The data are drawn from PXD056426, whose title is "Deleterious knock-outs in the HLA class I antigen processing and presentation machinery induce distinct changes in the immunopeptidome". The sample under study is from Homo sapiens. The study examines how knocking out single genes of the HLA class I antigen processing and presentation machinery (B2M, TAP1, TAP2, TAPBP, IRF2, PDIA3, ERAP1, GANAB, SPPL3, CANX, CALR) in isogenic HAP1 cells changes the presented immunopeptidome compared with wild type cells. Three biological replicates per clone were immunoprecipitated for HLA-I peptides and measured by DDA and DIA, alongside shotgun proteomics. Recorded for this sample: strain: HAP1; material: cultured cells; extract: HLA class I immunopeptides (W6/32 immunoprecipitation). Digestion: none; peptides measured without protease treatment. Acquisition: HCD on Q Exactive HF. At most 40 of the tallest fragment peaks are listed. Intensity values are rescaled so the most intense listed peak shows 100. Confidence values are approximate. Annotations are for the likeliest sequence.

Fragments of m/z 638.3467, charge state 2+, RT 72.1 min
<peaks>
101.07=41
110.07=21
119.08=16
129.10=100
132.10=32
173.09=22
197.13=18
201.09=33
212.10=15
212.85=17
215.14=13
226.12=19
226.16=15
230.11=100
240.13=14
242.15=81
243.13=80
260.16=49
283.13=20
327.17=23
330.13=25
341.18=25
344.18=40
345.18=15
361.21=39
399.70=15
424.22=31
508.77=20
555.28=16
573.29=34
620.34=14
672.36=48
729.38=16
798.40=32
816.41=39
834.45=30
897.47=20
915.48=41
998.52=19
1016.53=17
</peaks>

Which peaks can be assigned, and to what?
immonium Q at 101.07, y1 at 132.10, internal TQ-H2O at 212.10, internal TQ at 230.11, b2-H2O at 240.13, y2-H2O at 242.15, y2-NH3 at 243.13, y2 at 260.16, y3-NH3 at 344.18, internal GSVT at 345.18, y3 at 361.21, b8-H2O++ at 399.70, b10++ at 508.77, b5-H2O at 555.28, b5 at 573.29, b6 at 672.36, b7 at 729.38, b8-H2O at 798.40, b8 at 816.41, b9-H2O at 897.47, b9 at 915.48, b10-H2O at 998.52, b10 at 1016.53

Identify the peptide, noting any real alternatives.
  KEESVVGSVTQL (confidence 0.99)

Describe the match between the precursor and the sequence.
Computed m/z 638.3432, giving +5.5 ppm error.